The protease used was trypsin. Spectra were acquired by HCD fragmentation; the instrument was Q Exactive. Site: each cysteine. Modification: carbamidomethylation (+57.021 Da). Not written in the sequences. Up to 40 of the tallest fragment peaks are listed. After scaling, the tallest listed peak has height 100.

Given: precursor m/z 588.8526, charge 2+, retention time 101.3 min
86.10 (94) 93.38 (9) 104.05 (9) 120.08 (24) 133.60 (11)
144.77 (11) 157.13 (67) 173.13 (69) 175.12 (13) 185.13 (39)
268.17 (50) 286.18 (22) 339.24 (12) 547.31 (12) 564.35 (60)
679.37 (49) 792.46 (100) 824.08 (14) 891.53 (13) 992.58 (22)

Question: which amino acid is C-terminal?
Arginine (R).

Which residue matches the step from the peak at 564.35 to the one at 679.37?
Peak-to-peak difference 115.02; matches aspartate (D), residue mass 115.03.

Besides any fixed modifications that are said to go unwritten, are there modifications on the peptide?
No, none to report.

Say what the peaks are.
L/I immonium 86.10, a2 157.13, y1 175.12, b2 185.13, b3-H2O 268.17, b3 286.18, y4-NH3 547.31, y4 564.35, y5 679.37, y6 792.46, y7 891.53, y8 992.58

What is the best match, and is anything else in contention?
ALTVIDYLIR
Conf.: 99%
Other possibilities: none

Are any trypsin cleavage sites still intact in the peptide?
No missed sites.